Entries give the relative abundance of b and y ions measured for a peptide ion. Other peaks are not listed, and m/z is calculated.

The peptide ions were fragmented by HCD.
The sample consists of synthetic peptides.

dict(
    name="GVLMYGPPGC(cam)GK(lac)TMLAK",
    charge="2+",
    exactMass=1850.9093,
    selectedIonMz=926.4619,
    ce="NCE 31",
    ions=[(147.113,192,"y1"),(157.097,241,"b2"),(218.150,140,"y2"),(270.181,999,"b3"),(331.234,64,"y3"),(401.222,123,"b4"),(462.274,83,"y4"),(490.749,25,"y8^2"),(563.322,38,"y5"),(564.285,29,"b5"),(567.786,2,"y10^2"),(621.307,18,"b6"),(644.823,699,"y12^2"),(718.359,14,"b7"),(763.438,22,"y6"),(820.460,88,"y7"),(980.490,6,"y8"),(1037.512,59,"y9"),(1089.486,6,"b11"),(1288.639,524,"y12"),(1705.811,2,"b16")]
)

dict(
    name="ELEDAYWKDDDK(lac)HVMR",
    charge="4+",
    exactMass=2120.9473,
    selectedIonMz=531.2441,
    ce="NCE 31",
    ions=[(175.119,569,"y1"),(203.118,36,"y3^2"),(243.134,212,"b2"),(271.647,251,"y4^2"),(306.159,327,"y2"),(371.705,396,"y5^2"),(405.228,226,"y3"),(429.219,126,"y6^2"),(467.891,56,"y10^3"),(486.732,43,"y7^2"),(518.243,70,"b8^2"),(522.245,361,"y11^3"),(542.287,288,"y4"),(544.245,131,"y8^2"),(545.924,153,"y12^3"),(584.267,430,"y13^3"),(608.293,912,"y9^2"),(627.281,153,"y14^3"),(701.333,999,"y10^2"),(742.403,129,"y5"),(782.864,37,"y11^2"),(857.430,25,"y6"),(1087.484,282,"y8")]
)

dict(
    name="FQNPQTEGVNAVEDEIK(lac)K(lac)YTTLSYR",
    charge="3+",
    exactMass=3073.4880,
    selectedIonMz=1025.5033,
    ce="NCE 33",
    ions=[(175.119,999,"y1"),(276.134,207,"b2"),(338.182,164,"y2"),(390.177,170,"b3"),(425.214,452,"y3"),(538.298,132,"y4"),(615.289,58,"b5"),(639.346,241,"y5"),(652.348,70,"y9^2"),(740.394,453,"y6"),(903.457,674,"y7"),(1001.469,70,"b9"),(1086.526,55,"b18^2"),(1103.573,507,"y8"),(1186.549,105,"b11"),(1285.617,94,"b12"),(1303.689,415,"y9"),(1325.648,117,"b22^2"),(1416.773,92,"y10"),(1660.843,46,"y12"),(1789.885,56,"y13")]
)

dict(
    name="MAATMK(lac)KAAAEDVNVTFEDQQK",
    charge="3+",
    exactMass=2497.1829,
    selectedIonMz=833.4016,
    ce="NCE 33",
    ions=[(147.113,137,"y1"),(275.171,97,"y2"),(403.230,122,"y3"),(518.257,255,"y4"),(647.299,259,"y5"),(794.368,402,"y6"),(834.421,106,"b7"),(895.416,999,"y7"),(905.458,117,"b8"),(976.495,90,"b9"),(994.484,255,"y8"),(1108.527,440,"y9"),(1207.595,57,"y10"),(1322.622,105,"y11"),(1451.665,63,"y12")]
)

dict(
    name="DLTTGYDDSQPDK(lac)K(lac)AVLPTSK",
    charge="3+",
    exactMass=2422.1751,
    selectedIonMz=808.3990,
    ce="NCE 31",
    ions=[(147.113,108,"y1"),(229.118,324,"b2"),(234.145,155,"y2"),(330.166,141,"b3"),(335.193,37,"y3"),(431.214,16,"b4"),(432.245,999,"y4"),(488.235,80,"b5"),(545.329,304,"y5"),(558.337,103,"y9^2"),(644.398,187,"y6"),(651.298,70,"b6"),(664.377,343,"y11^2"),(715.435,304,"y7"),(766.325,34,"b7"),(881.352,52,"b8"),(890.400,42,"b15^2"),(915.551,193,"y8"),(968.481,13,"y16^2"),(996.476,79,"b17^2"),(1096.443,75,"b10"),(1115.667,36,"y9"),(1230.694,46,"y10"),(1308.523,11,"b12"),(1327.747,195,"y11"),(1708.755,13,"b14"),(1772.891,7,"y15")]
)

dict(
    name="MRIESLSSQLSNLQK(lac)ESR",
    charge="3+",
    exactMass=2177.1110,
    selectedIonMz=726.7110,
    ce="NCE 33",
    ions=[(175.119,983,"y1"),(201.120,334,"b3^2"),(262.151,257,"y2"),(391.194,299,"y3"),(591.310,311,"y4"),(617.308,156,"b5"),(719.368,538,"y5"),(730.382,307,"b13^2"),(730.392,307,"b6"),(817.424,227,"b7"),(832.452,303,"y6"),(904.456,138,"b8"),(946.495,480,"y7"),(1032.514,487,"b9"),(1033.527,999,"y8"),(1145.598,192,"b10"),(1146.611,295,"y9"),(1346.673,158,"b12")]
)

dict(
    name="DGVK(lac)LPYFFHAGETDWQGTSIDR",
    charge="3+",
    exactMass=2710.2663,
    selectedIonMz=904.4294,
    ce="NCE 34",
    ions=[(173.056,132,"b2"),(175.119,574,"y1"),(202.119,26,"y3^2"),(272.124,325,"b3"),(290.146,64,"y2"),(403.230,30,"y3"),(472.240,589,"b4"),(490.262,91,"y4"),(585.324,67,"b5"),(591.310,51,"y5"),(648.331,380,"y6"),(776.390,168,"y7"),(786.856,350,"y14^2"),(860.390,183,"y15^2"),(933.924,119,"y16^2"),(962.469,723,"y8"),(1015.456,150,"y17^2"),(1063.982,764,"y18^2"),(1077.496,195,"y9"),(1120.524,267,"y19^2"),(1178.544,312,"y10"),(1220.582,76,"y20^2"),(1307.586,146,"y11"),(1364.608,846,"y12"),(1435.645,999,"y13"),(1572.704,453,"y14"),(1719.772,151,"y15"),(1866.841,40,"y16")]
)

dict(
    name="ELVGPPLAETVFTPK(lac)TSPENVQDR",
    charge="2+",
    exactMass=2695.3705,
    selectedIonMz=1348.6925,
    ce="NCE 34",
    ions=[(175.119,331,"y1"),(243.134,95,"b2"),(290.146,71,"y2"),(399.224,61,"b4"),(631.316,156,"y5"),(857.411,342,"y7"),(944.443,225,"y8"),(1045.491,123,"y9"),(1149.584,139,"y20^2"),(1245.607,79,"y10"),(1342.660,999,"y11"),(1443.707,320,"y12"),(1590.776,458,"y13"),(1689.844,106,"y14"),(1790.892,82,"y15"),(1919.935,171,"y16")]
)

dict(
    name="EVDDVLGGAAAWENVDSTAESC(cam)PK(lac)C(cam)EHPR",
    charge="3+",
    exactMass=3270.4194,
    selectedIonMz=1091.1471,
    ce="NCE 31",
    ions=[(175.119,839,"y1"),(229.118,239,"b2"),(272.172,662,"y2"),(344.145,435,"b3"),(409.231,406,"y3"),(459.172,999,"b4"),(538.273,111,"y4"),(558.241,856,"b5"),(671.325,192,"b6"),(686.293,236,"y10^2"),(698.304,73,"y5"),(728.346,187,"b7"),(856.405,155,"b9"),(898.420,149,"y6"),(927.442,64,"b10"),(1044.442,97,"y17^2"),(1272.547,48,"y22^2"),(1301.058,120,"y23^2"),(1357.600,196,"y24^2"),(1367.584,74,"b25^2"),(1371.578,32,"y10"),(1407.135,392,"y25^2"),(1442.615,68,"y11"),(1464.648,154,"y26^2"),(1522.161,92,"y27^2"),(1571.696,26,"y28^2"),(1745.722,106,"y14")]
)

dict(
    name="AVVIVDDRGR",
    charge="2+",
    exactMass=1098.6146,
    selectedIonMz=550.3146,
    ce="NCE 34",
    ions=[(171.113,912,"b2"),(175.119,186,"y1"),(232.140,238,"y2"),(270.181,999,"b3"),(309.651,56,"y5^2"),(359.186,122,"y6^2"),(383.265,272,"b4"),(388.242,637,"y3"),(415.728,378,"y7^2"),(465.262,800,"y8^2"),(482.334,45,"b5"),(503.268,272,"y4"),(514.796,203,"y9^2"),(597.361,34,"b6"),(618.295,176,"y5"),(712.388,54,"b7"),(717.364,263,"y6"),(830.448,241,"y7"),(868.489,44,"b8"),(925.510,48,"b9"),(929.516,154,"y8")]
)

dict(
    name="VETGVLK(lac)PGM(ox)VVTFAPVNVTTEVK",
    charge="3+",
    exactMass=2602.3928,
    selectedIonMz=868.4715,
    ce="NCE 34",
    ions=[(147.113,202,"y1"),(229.118,245,"b2"),(246.181,80,"y2"),(330.166,59,"b3"),(387.187,109,"b4"),(445.253,92,"y8^2"),(476.271,100,"y4"),(486.256,88,"b5"),(493.779,249,"y9^2"),(577.319,189,"y5"),(599.340,122,"b6"),(676.388,155,"y6"),(700.379,123,"b13^2"),(790.430,225,"y7"),(799.456,307,"b7"),(889.499,70,"y8"),(986.552,999,"y9"),(1057.589,375,"y10"),(1100.566,78,"b10"),(1204.657,238,"y11"),(1305.705,380,"y12"),(1404.773,103,"y13")]
)

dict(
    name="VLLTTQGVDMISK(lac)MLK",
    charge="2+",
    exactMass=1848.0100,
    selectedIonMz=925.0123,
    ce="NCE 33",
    ions=[(147.113,107,"y1"),(213.160,999,"b2"),(260.197,122,"y2"),(326.244,173,"b3"),(391.237,211,"y3"),(427.292,120,"b4"),(591.353,196,"y4"),(678.385,569,"y5"),(791.470,155,"y6"),(922.510,222,"y7"),(927.515,23,"b9"),(1037.537,434,"y8"),(1136.605,133,"y9"),(1171.639,72,"b11"),(1193.627,572,"y10"),(1321.685,136,"y11"),(1422.733,260,"y12"),(1523.781,210,"y13"),(1636.865,38,"y14")]
)